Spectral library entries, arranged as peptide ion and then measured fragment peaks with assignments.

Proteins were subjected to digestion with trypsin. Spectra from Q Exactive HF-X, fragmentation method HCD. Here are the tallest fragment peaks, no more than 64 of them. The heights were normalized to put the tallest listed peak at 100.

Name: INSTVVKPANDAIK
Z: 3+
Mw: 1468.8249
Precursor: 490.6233
peak_list:
  129.104: 90  # y1-18
  130.088: 20  # y1-17
  136.077: 9
  141.104: 9
  143.120: 13
  147.115: 37  # y1
  171.115: 14
  171.151: 7
  175.121: 20
  183.115: 22  # internal-TV-18
  186.126: 23
  187.147: 9
  189.089: 8  # internal-ST
  200.142: 9  # a2
  201.126: 8  # internal-TV
  202.085: 13  # internal-NS
  211.111: 16  # b2-17
  219.083: 6
  228.137: 27  # b2
  228.174: 15  # internal-VK
  245.127: 7
  260.199: 10  # y2
  262.154: 28
  267.113: 7
  270.149: 25  # internal-STV-18
  285.123: 17  # internal-NST-18
  288.159: 14  # internal-STV
  303.133: 6  # internal-NST
  331.239: 11  # y3
  364.706: 10  # y7^2
  384.193: 17
  385.178: 8
  398.168: 7
  402.199: 7
  421.193: 6
  428.755: 11  # y8^2
  458.248: 8
  469.207: 9  # internal-PANDA
  515.281: 9
  527.822: 11  # y10^2
  547.312: 7
  549.251: 15
  557.306: 8
  578.348: 11  # y11^2
  582.298: 10  # internal-PANDAI
  589.306: 6
  597.306: 6
  618.348: 16
  621.865: 27  # y12^2
  662.338: 20
  669.881: 8  # y13-18^2
  670.376: 24  # y13-17^2
  678.887: 39  # y13^2
  700.409: 7
  701.392: 11
  710.394: 10  # y7-18
  728.403: 100  # y7
  745.374: 7
  765.395: 19
  800.385: 7
  809.365: 7
  856.498: 27  # y8
  955.569: 23  # y9
  1054.639: 8  # y10
Confidence: 0.99

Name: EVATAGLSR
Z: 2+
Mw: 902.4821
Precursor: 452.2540
peak_list:
  102.057: 13  # a1
  110.073: 20
  120.083: 47
  128.109: 9
  129.104: 75
  130.088: 22
  136.064: 9
  136.078: 12
  138.094: 6
  145.063: 7
  145.099: 19  # internal-AT-28
  147.115: 34
  155.083: 16  # internal-AT-18
  173.095: 21  # internal-AT
  173.131: 22
  175.121: 12  # y1
  183.115: 37
  185.167: 12
  201.126: 100  # a2
  211.111: 13  # b2-18
  216.101: 6
  217.085: 6
  226.158: 6
  229.122: 23  # b2
  240.138: 7  # internal-GLS-18
  249.126: 16
  251.154: 8
  254.153: 8
  258.148: 6  # internal-GLS
  260.200: 14
  262.155: 12  # y2
  275.211: 6
  277.123: 9
  282.148: 12  # b3-18
  315.658: 7
  329.192: 15  # y7-18^2
  365.187: 24
  369.184: 9
  375.242: 7  # y3
  378.973: 15
  383.198: 14  # b4-18
  387.192: 7
  390.974: 10
  396.218: 17
  402.705: 13
  408.003: 17
  419.747: 8
  430.744: 8
  432.262: 71  # y4
  443.738: 46  # prec-17^2
  503.300: 66  # y5
  560.349: 8
  575.292: 8
  604.349: 49  # y6
  628.378: 13
  630.307: 10
  633.314: 10
  641.334: 7
  654.362: 9
  657.379: 10  # y7-18
  675.388: 90  # y7
  703.408: 27
  732.389: 10
  804.456: 19
Confidence: 0.99